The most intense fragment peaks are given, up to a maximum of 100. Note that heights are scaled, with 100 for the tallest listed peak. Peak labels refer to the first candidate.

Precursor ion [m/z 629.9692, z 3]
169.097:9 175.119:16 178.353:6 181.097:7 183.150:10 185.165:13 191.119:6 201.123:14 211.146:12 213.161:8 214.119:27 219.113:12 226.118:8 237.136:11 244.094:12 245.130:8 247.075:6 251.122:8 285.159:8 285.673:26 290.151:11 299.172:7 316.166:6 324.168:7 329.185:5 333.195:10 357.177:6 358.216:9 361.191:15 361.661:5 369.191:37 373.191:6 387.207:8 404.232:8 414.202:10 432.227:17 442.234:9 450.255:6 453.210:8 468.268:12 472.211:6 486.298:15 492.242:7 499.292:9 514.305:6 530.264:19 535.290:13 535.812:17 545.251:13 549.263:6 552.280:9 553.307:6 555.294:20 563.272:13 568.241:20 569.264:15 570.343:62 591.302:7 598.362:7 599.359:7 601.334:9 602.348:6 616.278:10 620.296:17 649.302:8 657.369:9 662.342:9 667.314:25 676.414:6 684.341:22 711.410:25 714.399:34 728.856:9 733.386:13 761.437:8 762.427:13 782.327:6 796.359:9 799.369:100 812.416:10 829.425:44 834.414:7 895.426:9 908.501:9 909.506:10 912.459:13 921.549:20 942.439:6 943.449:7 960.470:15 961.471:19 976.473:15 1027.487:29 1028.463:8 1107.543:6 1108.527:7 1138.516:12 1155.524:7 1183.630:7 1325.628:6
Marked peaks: {"214.119": "b(3)", "226.118": "y(4)-NH3^2", "324.168": "int. SVH", "333.195": "a(4)", "361.191": "b(4)", "369.191": "y(3)", "404.232": "a(5)", "414.202": "int. GLQD", "432.227": "b(5)", "468.268": "y(4)", "472.211": "int. QDID", "545.251": "b(6)-H2O", "555.294": "y(5)", "563.272": "b(6)", "569.264": "y(10)-H2O^2", "620.296": "b(7)", "667.314": "y(6)-NH3", "684.341": "y(6)", "728.856": "y(13)^2", "733.386": "b(8)", "782.327": "y(7)-NH3", "799.369": "y(7)", "895.426": "y(8)-NH3", "912.459": "y(8)", "976.473": "b(10)", "1027.487": "y(9)", "1138.516": "y(10)-NH3", "1155.524": "y(10)", "1325.628": "y(12)"}
Best match: AAAFAMGLQDIDESVHVN, 99%
Mods: none | Mass error: +1.3 ppm | Bond coverage: 13 of 17 | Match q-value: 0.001 | Observed mass: 1886.886 Da | Cleavage: one end was not made by the enzyme

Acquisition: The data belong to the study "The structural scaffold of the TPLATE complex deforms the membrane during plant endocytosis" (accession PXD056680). Organism: Arabidopsis thaliana. The study determines the structure and flexibility of the plant TPLATE endocytic complex by integrative structural approaches including crosslinking mass spectrometry. The digestion used trypsin.